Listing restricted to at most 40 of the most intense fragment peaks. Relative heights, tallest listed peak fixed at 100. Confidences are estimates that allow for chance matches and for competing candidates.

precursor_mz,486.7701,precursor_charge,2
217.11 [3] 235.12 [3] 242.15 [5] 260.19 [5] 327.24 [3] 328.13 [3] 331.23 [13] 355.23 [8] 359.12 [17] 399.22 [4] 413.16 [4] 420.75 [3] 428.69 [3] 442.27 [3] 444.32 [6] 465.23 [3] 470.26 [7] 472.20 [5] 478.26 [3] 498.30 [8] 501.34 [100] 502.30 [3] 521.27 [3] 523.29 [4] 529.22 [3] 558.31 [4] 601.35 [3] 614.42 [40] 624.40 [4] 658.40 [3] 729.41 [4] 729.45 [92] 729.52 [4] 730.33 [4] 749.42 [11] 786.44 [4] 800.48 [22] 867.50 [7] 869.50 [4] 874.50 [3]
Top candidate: DGADIGLALK [confident]
PTMs: none
Molecular formula: C42H73N11O15
Calculated monoisotopic mass: 971.5288 Da
Precursor error: -3.2 ppm
Intensity explained: 75%
Bond coverage: 7 of 9
Species: Caulobacter vibrioides
Precursor neutral mass: 971.526 Da
Order not fixed by the main ion series: D1-G2, L9-K10
Explained peaks: 242.15 (GLA internal) | 260.19 (y2+) | 331.23 (y3+) | 355.23 (IGLA internal) | 359.12 (b4+) | 399.22 (DIGL internal) | 444.32 (y4+) | 472.20 (b5+) | 478.26 (precursor-NH3++) | 501.34 (y5+) | 529.22 (b6+) | 614.42 (y6+) | 729.45 (y7+) | 800.48 (y8+)

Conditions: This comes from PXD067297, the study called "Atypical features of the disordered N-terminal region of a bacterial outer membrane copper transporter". Organism(s): Caulobacter vibrioides NA1000. The sample: strain: NA1000; medium: PYE. The peptides come from proteins digested with trypsin. Analysis was carried out on timsTOF Pro.